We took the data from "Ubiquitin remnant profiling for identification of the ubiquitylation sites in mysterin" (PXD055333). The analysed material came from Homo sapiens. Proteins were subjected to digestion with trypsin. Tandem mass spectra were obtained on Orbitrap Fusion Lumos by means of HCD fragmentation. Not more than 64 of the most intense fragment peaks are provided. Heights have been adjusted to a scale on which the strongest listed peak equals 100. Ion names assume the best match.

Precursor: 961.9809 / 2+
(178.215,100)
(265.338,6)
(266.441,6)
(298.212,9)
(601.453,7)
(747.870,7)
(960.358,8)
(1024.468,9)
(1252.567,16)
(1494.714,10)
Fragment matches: b3 = 298.212, y12^2 = 747.870, y9 = 1024.468, y11 = 1252.567, y12 = 1494.714
Rank 1: AILMK[GG]DLDAFENETAK, 0.90
Modifications: a diglycine remnant of ubiquitin on K5
Formula: C83H135N21O29S
Theoretical neutral mass: 1921.9455 Da
Mass error: +0.9 ppm
Matched intensity: 29%
Bonds covered: 4 of 15
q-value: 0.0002